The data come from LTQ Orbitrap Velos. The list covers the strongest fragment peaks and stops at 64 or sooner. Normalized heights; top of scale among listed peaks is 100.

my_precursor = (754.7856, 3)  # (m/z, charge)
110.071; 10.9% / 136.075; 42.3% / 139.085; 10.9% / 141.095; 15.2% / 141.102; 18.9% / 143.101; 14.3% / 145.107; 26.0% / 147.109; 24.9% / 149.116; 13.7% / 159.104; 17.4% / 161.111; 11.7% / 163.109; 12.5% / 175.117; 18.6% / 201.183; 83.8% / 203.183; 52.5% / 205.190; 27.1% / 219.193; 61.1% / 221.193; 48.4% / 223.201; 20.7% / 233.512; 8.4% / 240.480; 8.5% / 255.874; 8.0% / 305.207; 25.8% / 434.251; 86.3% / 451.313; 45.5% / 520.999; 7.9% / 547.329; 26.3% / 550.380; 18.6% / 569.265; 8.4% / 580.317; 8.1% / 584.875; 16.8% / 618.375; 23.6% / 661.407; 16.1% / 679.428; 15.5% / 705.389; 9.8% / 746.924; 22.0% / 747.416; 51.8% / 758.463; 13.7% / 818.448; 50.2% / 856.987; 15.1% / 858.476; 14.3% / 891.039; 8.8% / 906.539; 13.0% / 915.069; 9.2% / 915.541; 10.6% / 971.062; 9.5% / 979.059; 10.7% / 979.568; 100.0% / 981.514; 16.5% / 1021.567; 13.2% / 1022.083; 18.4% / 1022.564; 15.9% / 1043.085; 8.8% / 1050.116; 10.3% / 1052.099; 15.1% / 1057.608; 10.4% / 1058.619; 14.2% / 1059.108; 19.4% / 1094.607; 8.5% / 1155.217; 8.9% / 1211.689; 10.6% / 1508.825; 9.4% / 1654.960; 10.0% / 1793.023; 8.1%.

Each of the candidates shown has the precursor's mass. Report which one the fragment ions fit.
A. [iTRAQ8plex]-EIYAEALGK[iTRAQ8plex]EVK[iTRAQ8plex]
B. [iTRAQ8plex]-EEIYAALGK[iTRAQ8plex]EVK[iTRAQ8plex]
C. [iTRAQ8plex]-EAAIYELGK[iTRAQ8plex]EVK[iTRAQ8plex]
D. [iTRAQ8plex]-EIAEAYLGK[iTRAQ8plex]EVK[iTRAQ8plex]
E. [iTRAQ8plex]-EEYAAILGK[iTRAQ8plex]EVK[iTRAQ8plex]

Option D. Matched b and y fragment ions: 11 for A, 10 for B, 10 for C, 15 for D and 10 for E.

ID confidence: 99%
Annotated peaks:
| m/z | ion |
|---|---|
| 136.075 | Y immonium |
| 305.207 | tag ion |
| 434.251 | b1 |
| 451.313 | y1 |
| 547.329 | b2 |
| 550.380 | y2 |
| 584.875 | y5 2+ |
| 618.375 | b3 |
| 661.407 | y3-H2O |
| 679.428 | y3 |
| 747.416 | b4 |
| 758.463 | y8 2+ |
| 818.448 | b5 |
| 856.987 | b10 2+ |
| 906.539 | b11 2+ |
| 915.069 | y11 2+ |
| 981.514 | b6 |
| 1094.607 | b7 |